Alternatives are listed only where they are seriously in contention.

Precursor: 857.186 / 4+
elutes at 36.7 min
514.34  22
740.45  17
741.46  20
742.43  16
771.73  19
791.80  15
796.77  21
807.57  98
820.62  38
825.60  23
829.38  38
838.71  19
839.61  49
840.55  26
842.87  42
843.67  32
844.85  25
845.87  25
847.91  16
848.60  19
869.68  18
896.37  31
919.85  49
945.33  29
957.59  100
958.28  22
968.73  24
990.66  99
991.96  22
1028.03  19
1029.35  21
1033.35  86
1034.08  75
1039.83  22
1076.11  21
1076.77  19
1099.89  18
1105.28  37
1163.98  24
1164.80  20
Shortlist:
1) ISKEVLADRPLFPHVLC[Carbamidomethyl]HNC[Carbamidomethyl]AVEFNFGQK (confidence 0.90)
Modified residues: carbamidomethylation on C17 and carbamidomethylation on C20; Molecular formula: C154H237N43O42S2; Calculated mass: 3424.7173 Da; Organism: Mus musculus; Neutral mass: 3424.715 Da
Interpreted peaks:
mz,ion
740.45,y(6)
741.46,b(7)
896.37,b(23) 3+
919.85,y(23) 3+
945.33,b(24) 3+
957.59,y(24) 3+
968.73,y(8)
1029.35,y(17) 2+
1033.35,y(26) 3+
1076.11,y(27) 3+
1105.28,y(28) 3+ or b(19)-H2O 2+

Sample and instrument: The biological material was derived from Mus musculus. The study asks which retinal proteins change with elevated intraocular pressure in the magnetic microbead mouse model of glaucoma, with sex as a biological variable. Retinas from male and female ocular hypertensive and normotensive mice (n=4 per group) were analysed by label-free shotgun proteomics, with duplicate injections. Peptides were generated by digestion with trypsin. Which instrument? LTQ Orbitrap Velos. Low-resolution MS/MS; allow 0.5 m/z on fragment masses.